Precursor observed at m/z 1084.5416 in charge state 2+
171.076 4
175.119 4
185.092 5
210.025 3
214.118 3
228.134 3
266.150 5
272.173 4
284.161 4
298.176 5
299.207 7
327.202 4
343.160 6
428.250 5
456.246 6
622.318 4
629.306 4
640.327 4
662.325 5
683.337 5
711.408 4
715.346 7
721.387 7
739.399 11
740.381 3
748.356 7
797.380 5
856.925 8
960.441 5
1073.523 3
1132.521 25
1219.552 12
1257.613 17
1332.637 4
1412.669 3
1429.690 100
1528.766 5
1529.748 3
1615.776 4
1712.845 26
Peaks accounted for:
| m/z | ion |
|---|---|
| 175.119 | y1 +R |
| 748.356 | y6 |
| 1132.521 | y10 |
| 1219.552 | y11 +S |
| 1332.637 | y12 +L |
| 1429.690 | y13 +P |
| 715.346 | y13²⁺ |
| 1528.766 | y14 +V |
| 1712.845 | y16 +PS |
| 856.925 | y16²⁺ |
| 228.134 | b3 +LGG |
| 327.202 | b4 +V |
| 456.246 | b5 +E |
| 640.327 | b7 +PS |
| 739.399 | b8 +V |
| 1412.669 | y13-NH3 |
| 622.318 | b7-H2O |
| 721.387 | b8-H2O |
| 299.207 | a4 |
| 428.250 | a5 |
| 711.408 | a8 |
| 185.092 | internal PS |
| 214.118 | internal GGV |
| 266.150 | internal PSV-H2O |
| 284.161 | internal PSV |
| 298.176 | internal PLS |
| 343.160 | internal GGVE |
Putative IDs:
1. LGGVEPSVPLSPATN[Deamidated]MSAHFR | very high
PTMs: deamidation on N15; Mass error: -2.1 ppm; Share of listed intensity explained: 81%; Backbone bonds with an ion: 10 of 20; Source protein: Basement membrane-specific heparan sulfate proteoglycan core protein (HSPG2, P98160); Protein's organism: Homo sapiens

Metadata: The analysed material came from Homo sapiens. Experimental condition: material: lung tissue; clinical group: adjacent non-malignant lung tissue; method: nanoLC-MS/MS, Q Exactive Plus, data-dependent, label-free. Method used for fragmentation: HCD.